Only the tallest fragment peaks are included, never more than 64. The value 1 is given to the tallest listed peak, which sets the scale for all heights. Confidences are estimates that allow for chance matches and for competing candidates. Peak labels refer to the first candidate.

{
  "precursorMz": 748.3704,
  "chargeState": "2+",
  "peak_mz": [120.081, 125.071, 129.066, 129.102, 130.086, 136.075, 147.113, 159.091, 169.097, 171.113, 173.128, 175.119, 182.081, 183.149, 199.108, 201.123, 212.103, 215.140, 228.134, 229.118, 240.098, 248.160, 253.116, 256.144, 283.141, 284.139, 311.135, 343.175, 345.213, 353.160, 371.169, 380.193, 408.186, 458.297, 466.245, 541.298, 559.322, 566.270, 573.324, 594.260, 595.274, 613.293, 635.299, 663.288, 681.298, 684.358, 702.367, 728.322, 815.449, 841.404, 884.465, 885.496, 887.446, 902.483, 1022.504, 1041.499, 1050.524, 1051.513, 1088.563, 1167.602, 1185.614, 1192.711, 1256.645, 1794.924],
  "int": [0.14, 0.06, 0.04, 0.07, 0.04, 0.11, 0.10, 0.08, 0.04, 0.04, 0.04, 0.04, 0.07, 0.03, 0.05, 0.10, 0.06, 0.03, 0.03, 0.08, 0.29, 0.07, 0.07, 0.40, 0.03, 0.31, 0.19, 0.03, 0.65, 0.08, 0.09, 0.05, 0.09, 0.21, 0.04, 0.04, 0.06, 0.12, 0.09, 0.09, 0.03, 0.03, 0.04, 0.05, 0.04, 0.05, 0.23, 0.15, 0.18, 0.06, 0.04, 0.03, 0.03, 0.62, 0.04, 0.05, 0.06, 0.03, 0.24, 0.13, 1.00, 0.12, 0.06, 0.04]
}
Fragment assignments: 147.113 [y1+]; 248.160 [y2+]; 345.213 [y3+]; 458.297 [y4+]; 573.324 [y5+]; 702.367 [y6+]; 815.449 [y7+]; 902.483 [y8+]; 1088.563 [y9+]; 1185.614 [y10+]; 1256.645 [y11+]; 240.098 [b2+]; 311.135 [b3+]; 408.186 [b4+]; 681.298 [b6+]; 129.102 [y1-H2O+]; 130.086 [y1-NH3+]; 684.358 [y6-H2O+]; 343.175 [y6-NH3++]; 884.465 [y8-H2O+]; 1167.602 [y10-H2O+]; 663.288 [b6-H2O+]; 212.103 [a2+]; 283.141 [a3+]; 380.193 [a4+]; 169.097 [AP internal]; 171.113 [PT-CO internal]; 173.128 [SL-CO internal]; 199.108 [PT internal]; 201.123 [SL internal]; 229.118 [DL internal]; 256.144 [PW-CO internal]; 284.139 [PW internal]; 353.160 [PWS-H2O internal]; 371.169 [PWS internal]; 613.293 [PWSLE internal]; 728.322 [PWSLED internal]; 159.091 [Imm-W]
Assignment: [-17.0265]-QQAPWSLEDLPTK, probability 99%
Modified residues: cyclisation to pyroglutamate on the N-terminus | Elemental formula: C68H102N16O22 | Monoisotopic mass: 1494.7355 Da | Precursor error: -6.2 ppm | Explained intensity: 80% | Neutral mass: 1494.726 Da | Stretches of unproven order: Q1-Q2

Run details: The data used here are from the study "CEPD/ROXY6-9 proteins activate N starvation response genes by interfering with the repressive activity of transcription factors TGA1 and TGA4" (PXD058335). The analysed material came from Arabidopsis thaliana. Experimental condition: strain: Col-0; material: root; treatment: biotin 150 µM, 1 h; extract: streptavidin pull-down of biotinylated proteins. Proteins were subjected to digestion with trypsin. Acquired on Q Exactive HF. Charge deconvolution was applied to those fragments whose charge was readable.